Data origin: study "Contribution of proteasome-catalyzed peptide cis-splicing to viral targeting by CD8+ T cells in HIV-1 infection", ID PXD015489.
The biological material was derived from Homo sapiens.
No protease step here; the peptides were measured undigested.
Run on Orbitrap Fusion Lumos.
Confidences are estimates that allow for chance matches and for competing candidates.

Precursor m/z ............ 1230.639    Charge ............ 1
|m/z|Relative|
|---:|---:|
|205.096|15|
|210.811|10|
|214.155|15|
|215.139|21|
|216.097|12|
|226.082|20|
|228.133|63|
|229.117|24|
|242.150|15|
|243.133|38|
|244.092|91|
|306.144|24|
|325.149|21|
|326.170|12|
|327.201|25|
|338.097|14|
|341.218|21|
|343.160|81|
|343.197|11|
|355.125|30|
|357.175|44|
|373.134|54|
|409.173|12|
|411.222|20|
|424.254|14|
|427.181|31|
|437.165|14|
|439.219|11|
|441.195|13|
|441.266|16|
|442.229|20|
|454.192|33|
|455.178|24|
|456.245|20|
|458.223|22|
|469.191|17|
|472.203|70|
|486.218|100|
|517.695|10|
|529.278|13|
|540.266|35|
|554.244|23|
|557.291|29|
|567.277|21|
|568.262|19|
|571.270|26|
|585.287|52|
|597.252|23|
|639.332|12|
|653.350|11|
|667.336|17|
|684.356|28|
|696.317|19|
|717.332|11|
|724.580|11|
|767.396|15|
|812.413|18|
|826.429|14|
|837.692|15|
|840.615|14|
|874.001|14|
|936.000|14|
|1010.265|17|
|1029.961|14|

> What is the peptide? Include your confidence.
* IENEVVQITW - almost certain

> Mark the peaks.
486.218 = b4 | 343.160 = int. NEV | 472.203 = int. ENEV | 373.134 = int. ENE | 585.287 = b5 | 357.175 = b3 | 243.133 = b2 | 355.125 = int. ENE-18 | 557.291 = a5 | 684.356 = b6 | 327.201 = int. VVQ | 306.144 = y2 | 458.223 = a4 | 325.149 = int. NEV-18 | 567.277 = b5-18 | 215.139 = a2 | 341.218 = int. VQI | 456.245 = int. EVVQ | 442.229 = int. NEVV | 568.262 = b5-17 | 812.413 = b7 | 205.096 = y1 | 529.278 = y4-18 | 343.197 = int. QIT

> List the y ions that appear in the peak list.
y1 and y2.